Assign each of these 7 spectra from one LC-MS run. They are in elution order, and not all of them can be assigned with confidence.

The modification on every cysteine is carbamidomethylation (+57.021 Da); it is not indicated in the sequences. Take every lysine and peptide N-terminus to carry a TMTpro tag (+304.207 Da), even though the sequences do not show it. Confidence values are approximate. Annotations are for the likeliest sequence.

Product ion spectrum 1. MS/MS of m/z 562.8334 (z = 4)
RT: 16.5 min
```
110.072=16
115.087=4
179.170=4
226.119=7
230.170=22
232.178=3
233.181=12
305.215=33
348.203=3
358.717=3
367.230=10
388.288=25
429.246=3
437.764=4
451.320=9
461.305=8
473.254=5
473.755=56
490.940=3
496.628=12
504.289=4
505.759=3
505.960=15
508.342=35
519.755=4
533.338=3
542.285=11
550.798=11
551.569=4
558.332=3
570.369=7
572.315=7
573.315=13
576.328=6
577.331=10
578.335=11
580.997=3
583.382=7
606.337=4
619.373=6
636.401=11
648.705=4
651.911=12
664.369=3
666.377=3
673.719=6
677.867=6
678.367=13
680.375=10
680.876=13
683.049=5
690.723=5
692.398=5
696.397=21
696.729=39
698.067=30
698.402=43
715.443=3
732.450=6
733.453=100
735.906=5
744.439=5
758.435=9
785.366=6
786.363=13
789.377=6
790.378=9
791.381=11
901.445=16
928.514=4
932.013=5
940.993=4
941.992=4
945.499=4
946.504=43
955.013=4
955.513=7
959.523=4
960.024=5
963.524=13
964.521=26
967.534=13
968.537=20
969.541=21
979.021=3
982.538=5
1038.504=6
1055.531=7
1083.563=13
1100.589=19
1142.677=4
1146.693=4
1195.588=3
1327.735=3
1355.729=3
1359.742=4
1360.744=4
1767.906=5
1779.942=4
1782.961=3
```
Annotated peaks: none
Sequence: unidentified

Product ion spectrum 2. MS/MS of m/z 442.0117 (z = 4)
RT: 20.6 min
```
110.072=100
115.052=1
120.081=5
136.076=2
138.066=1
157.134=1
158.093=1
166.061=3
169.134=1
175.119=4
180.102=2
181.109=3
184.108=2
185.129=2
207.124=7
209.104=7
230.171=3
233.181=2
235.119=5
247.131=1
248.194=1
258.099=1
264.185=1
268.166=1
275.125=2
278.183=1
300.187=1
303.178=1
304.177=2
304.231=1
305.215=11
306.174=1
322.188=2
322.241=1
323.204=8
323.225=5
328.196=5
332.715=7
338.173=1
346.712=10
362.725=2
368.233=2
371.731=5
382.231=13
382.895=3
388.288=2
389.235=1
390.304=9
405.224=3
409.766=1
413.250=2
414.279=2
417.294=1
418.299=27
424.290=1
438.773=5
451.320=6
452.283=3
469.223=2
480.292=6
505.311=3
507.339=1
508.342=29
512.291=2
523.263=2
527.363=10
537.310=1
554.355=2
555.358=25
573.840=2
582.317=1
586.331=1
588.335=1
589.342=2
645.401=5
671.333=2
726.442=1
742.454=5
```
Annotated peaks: {"y1 +K": 451.320, "y2 +G": 508.342, "y3 +H": 645.401, "y3++": 323.204, "y4 +P": 742.454, "y4++": 371.731, "y7++ +ALM[Oxidation]": 537.310, "b1 +L": 418.299, "b2 +H": 555.358, "b2++": 278.183, "b3++ +H": 346.712, "b4++ +A": 382.231, "b5++ +L": 438.773, "b6++ +M[Oxidation]": 512.291, "y7-CH4SO++": 505.311, "a1": 390.304, "a2": 527.363, "int AL-CO": 157.134, "int HA-CO": 181.109, "int AL": 185.129, "int PH-CO": 207.124, "int HA": 209.104, "int PH": 235.119, "int HH-CO": 247.131, "int HH": 275.125, "int HAL": 322.188, "int HALM[Oxidation]": 469.223, "immonium H": 110.072, "whole tag": 305.215}
Sequence: LHHALM[Oxidation]PHGK (0.99)
Calculated monoisotopic mass: 1764.0114 Da
Matched intensity: 75%
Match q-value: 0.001
Cleavage: one end was not made by the enzyme

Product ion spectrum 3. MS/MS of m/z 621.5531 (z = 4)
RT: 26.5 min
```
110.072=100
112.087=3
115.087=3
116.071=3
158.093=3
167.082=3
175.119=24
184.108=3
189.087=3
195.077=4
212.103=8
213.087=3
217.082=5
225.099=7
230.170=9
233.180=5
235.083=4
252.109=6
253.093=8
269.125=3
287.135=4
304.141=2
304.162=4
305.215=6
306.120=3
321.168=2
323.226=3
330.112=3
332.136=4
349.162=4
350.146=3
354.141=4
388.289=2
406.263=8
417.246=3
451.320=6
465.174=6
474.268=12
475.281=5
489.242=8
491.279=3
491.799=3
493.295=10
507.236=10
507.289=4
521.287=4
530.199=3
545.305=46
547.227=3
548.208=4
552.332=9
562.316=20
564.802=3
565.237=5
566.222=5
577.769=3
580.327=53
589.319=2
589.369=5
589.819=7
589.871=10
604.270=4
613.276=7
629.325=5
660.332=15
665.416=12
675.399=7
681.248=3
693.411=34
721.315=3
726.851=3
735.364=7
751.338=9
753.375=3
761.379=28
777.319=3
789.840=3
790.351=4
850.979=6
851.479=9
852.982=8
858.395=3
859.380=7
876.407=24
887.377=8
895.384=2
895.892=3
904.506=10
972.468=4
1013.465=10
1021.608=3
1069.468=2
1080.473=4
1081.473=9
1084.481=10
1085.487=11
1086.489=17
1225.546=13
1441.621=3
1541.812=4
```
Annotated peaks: {"y1 +R": 175.119, "y2 +E": 304.162, "y3 +L": 417.246, "y4 +G": 474.268, "y5 +A": 545.305, "y6 +D": 660.332, "y7 +T": 761.379, "y8 +D": 876.407, "y9 +H": 1013.465, "y9++": 507.236, "y11 +PD": 1225.546, "y11++": 613.276, "y13 +SE": 1441.621, "y13++": 721.315, "y14++ +H": 789.840, "y16++ +PN": 895.384, "b1 +T": 406.263, "b2 +S": 493.295, "b3 +S": 580.327, "b4 +L": 693.411, "b6 +PN": 904.506, "b7++ +H": 521.287, "b8++ +S": 564.802, "b9++ +E": 629.325, "b11++ +PD": 735.364, "y1-NH3": 158.093, "y2-NH3": 287.135, "y8-H2O": 858.395, "y8-NH3": 859.380, "y11-H2O++": 604.270, "b2-H2O": 475.281, "b3-H2O": 562.316, "b4-H2O": 675.399, "b11-NH3++": 726.851, "a3": 552.332, "a4": 665.416, "int PN-CO": 184.108, "int SE-CO": 189.087, "int PN": 212.103, "int PD": 213.087, "int SE": 217.082, "int HS": 225.099, "int NH": 252.109, "int DH": 253.093, "int PNH": 349.162, "int PDH": 350.146, "int HSE": 354.141, "int PDHD": 465.174, "int PNHSE": 565.237, "int PDHDT": 566.222, "int PDHDTD": 681.248, "immonium H": 110.072, "immonium R-NH3": 112.087, "whole tag": 305.215, "y16++ M+1": 895.892}
Sequence: TSSLPNHSEPDHDTDAGLER selected as M+1 (0.99)
Calculated monoisotopic mass: 2481.1693 Da
Matched intensity: 72%
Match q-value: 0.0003

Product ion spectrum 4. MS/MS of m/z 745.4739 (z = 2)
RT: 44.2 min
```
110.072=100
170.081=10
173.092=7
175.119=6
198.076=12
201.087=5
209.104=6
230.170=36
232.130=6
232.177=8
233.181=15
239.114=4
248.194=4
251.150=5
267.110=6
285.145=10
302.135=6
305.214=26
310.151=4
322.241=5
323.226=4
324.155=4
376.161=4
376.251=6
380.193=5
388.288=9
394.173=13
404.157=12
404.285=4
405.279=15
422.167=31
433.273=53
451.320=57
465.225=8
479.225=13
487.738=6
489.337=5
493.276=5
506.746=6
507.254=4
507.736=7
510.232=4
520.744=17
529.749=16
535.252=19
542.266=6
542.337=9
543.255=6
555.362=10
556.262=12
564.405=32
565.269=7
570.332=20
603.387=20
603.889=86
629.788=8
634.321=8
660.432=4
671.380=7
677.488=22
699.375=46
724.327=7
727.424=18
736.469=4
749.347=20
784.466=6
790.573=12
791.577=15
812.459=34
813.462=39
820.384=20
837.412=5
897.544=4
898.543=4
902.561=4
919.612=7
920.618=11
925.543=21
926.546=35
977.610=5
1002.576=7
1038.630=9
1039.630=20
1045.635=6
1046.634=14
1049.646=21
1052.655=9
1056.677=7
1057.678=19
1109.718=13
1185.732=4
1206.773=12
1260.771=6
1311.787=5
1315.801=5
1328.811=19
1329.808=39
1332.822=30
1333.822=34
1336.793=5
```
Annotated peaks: {"y1 +K": 451.320, "y2 +L": 564.405, "y3 +I": 677.488, "y4 +I": 790.573, "y5 +E": 919.612, "y6 +H": 1056.677, "b1 +Q": 433.273, "b2 +H": 570.332, "b3 +E": 699.375, "b4 +I": 812.459, "b5 +I": 925.543, "b6 +L": 1038.630, "a1": 405.279, "a2": 542.337, "a3": 671.380, "a4": 784.466, "a5": 897.544, "int HEI": 380.193, "int HEII": 493.276, "immonium H": 110.072, "whole tag": 305.214, "y4 M+1": 791.577, "b4 M+1": 813.462, "a5 M+1": 898.543, "y5 M+1": 920.618, "b5 M+1": 926.546, "b6 M+1": 1039.630, "y6 M+1": 1057.678}
Sequence: QHEIILK selected as M+1 (0.99)
Calculated monoisotopic mass: 1487.9321 Da
Matched intensity: 44%
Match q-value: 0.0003

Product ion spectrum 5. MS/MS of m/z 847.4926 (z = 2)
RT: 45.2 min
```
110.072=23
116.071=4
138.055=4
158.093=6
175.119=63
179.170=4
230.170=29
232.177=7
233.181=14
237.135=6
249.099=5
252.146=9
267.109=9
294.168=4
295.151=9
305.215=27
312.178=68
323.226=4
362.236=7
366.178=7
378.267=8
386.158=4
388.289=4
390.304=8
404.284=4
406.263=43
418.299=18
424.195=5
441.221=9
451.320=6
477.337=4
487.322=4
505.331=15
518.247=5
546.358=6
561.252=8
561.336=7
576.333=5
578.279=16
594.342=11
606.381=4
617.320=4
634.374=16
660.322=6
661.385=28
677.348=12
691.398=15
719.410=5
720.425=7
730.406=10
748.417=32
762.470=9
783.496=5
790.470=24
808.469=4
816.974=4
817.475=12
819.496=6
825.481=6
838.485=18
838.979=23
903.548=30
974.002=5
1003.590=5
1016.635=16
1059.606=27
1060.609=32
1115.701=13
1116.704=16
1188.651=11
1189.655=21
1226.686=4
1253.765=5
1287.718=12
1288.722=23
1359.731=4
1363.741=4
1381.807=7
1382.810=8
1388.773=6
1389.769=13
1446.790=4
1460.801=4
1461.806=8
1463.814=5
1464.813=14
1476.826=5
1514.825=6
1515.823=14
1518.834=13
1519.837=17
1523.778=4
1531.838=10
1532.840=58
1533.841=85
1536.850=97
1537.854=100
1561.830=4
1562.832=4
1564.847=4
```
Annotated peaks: {"y1 +R": 175.119, "y2 +H": 312.178, "y3 +E": 441.221, "y4 +H": 578.279, "y5 +V": 677.348, "y9": 1059.606, "y10 +E": 1188.651, "y11 +V": 1287.718, "b1 +T": 406.263, "b2 +V": 505.331, "b3 +E": 634.374, "b4 +G": 691.398, "b5 +V": 790.470, "b6 +L": 903.548, "b7 +I": 1016.635, "b8 +V": 1115.701, "b10 +HE": 1381.807, "y1-NH3": 158.093, "y2-H2O": 294.168, "y2-NH3": 295.151, "y3-NH3": 424.195, "y4-NH3": 561.252, "y5-NH3": 660.322, "b2-H2O": 487.322, "a1": 378.267, "a2": 477.337, "a3": 606.381, "a5": 762.470, "precursor-NH3++": 838.485, "int VHE": 366.178, "immonium H": 110.072, "whole tag": 305.215, "precursor-NH3++ M+1": 838.979, "y9 M+1": 1060.609, "b8 M+1": 1116.704, "y10 M+1": 1189.655, "y11 M+1": 1288.722, "b10 M+1": 1382.810}
Sequence: TVEGVLIVHEHR selected as M+1 (0.99)
Calculated monoisotopic mass: 1691.9643 Da
Matched intensity: 45%
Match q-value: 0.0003

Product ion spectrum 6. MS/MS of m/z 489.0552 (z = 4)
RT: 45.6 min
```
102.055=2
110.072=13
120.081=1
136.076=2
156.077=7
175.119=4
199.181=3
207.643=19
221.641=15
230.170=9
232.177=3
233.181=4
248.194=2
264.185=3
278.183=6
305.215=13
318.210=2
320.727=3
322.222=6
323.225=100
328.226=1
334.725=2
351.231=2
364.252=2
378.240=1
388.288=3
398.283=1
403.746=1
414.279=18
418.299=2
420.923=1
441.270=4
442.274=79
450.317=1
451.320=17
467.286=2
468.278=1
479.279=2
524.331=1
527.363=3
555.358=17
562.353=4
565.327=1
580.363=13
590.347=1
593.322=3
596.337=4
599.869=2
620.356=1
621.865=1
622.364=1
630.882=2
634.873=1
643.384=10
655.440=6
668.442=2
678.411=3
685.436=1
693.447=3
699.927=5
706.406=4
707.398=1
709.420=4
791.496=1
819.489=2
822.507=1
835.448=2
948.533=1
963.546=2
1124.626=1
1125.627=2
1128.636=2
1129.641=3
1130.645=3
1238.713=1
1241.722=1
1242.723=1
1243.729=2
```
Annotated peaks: {"y1 +K": 451.320, "y8++": 643.384, "y9++ +L": 699.927, "b1 +H": 442.274, "b1++": 221.641, "b2 +L": 555.358, "b2++": 278.183, "b3 +L": 668.442, "b3++": 334.725, "b7": 1129.641, "b7++": 565.327, "b8 +I": 1242.723, "b8++": 621.865, "b9++ +L": 678.411, "y8-NH3++": 634.873, "a1": 414.279, "a2": 527.363, "immonium H": 110.072, "immonium F": 120.081, "whole tag": 305.215, "b8++ M+1": 622.364, "b7 M+1": 1130.645, "b8 M+1": 1243.729}
Sequence: HLLM[Oxidation]GTRILFK (0.99)
Calculated monoisotopic mass: 1952.1891 Da
Matched intensity: 45%
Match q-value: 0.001
Cleavage: one end was not made by the enzyme

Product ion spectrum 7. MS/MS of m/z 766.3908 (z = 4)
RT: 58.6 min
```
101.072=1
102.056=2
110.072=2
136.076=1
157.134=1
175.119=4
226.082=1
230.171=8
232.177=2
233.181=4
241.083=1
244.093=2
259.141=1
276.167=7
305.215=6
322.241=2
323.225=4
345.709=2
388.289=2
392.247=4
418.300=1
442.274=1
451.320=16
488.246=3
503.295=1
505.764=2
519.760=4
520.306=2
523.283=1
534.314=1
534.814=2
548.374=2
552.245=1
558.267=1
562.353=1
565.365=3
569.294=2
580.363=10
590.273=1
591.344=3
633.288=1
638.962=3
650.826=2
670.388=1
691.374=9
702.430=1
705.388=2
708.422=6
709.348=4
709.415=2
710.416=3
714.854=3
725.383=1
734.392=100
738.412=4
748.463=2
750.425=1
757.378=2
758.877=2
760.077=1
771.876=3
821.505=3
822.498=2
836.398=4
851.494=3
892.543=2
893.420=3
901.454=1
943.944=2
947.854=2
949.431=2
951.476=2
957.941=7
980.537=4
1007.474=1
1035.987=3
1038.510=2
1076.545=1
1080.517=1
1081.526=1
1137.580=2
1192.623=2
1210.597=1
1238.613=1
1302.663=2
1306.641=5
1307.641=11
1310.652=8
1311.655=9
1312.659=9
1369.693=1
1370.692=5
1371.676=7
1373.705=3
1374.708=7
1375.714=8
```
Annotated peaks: {"y1 +K": 451.320, "y2 +E": 580.363, "y3 +Q": 708.422, "y4 +I": 821.505, "y5 +A": 892.543, "y20++": 1310.652, "b1 +H": 442.274, "b3 +ID": 670.388, "b5 +CA": 901.454, "b6 +H": 1038.510, "b6++": 519.760, "b7 +V": 1137.580, "b7++": 569.294, "b8++ +Y": 650.826, "b9++ +Q": 714.854, "b10++ +N": 771.876, "b11++ +E": 836.398, "b12++ +N": 893.420, "b13++ +E": 957.941, "b13+++": 638.962, "b14++ +V": 1007.474, "b15++ +G": 1035.987, "y2-H2O": 562.353, "y3-H2O++": 345.709, "b13-NH3++": 949.431, "immonium Q": 101.072, "immonium E": 102.056, "immonium H": 110.072, "immonium Y": 136.076, "whole tag": 305.215}
Sequence: HIDCAHVYQNENEVGVAIQEK selected as M+1 (0.85)
Calculated monoisotopic mass: 3060.5584 Da
Matched intensity: 27%

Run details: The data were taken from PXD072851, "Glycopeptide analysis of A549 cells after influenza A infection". Sample conditions: organism: Homo sapiens; influenza A virus; strain: A549; material: cells; fraction: F14. The digesting enzyme was trypsin. Fragmentation | HCD.